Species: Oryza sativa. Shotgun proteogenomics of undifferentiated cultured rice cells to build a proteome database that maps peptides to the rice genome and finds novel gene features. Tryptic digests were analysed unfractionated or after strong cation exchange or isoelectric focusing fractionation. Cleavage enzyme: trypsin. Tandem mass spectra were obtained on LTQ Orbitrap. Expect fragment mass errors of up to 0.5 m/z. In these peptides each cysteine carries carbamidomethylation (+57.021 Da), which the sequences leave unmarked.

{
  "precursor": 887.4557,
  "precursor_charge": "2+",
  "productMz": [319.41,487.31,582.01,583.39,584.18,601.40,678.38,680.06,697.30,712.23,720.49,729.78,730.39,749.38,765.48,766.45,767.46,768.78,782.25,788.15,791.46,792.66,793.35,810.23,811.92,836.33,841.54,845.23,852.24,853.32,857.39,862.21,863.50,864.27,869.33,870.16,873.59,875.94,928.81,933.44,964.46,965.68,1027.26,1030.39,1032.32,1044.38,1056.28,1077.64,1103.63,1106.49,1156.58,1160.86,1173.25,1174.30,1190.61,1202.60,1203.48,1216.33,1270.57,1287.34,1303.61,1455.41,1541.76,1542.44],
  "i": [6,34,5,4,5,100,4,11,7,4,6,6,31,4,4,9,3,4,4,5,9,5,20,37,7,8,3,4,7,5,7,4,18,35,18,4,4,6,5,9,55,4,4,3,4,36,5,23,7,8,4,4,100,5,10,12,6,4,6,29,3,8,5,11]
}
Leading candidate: DVANALLLAYENPASGR [very strong]
Mods: none | Monoisotopic mass: 1772.9057 Da | Mass error: -5.0 ppm | Share of listed intensity explained: 66% | Bonds covered: 8 of 16 | Residues whose order the peaks leave open: D1-A5, A9-Y10, P13-A14, S15-R17
Interpreted peaks: 487.31 = y5; 601.40 = y6; 680.06 = b7-NH3; 697.30 = b7; 712.23 = y7-H2O; 730.39 = y7; 793.35 = b8-NH3; 810.23 = b8; 863.50 = b9-H2O; 964.46 = y9; 1044.38 = b10; 1077.64 = y10; 1156.58 = b11-NH3; 1173.25 = b11; 1174.30 = b11 isotope; 1190.61 = y11; 1270.57 = b12-NH3; 1287.34 = b12; 1303.61 = y12; 1455.41 = b14; 1541.76 = y15-H2O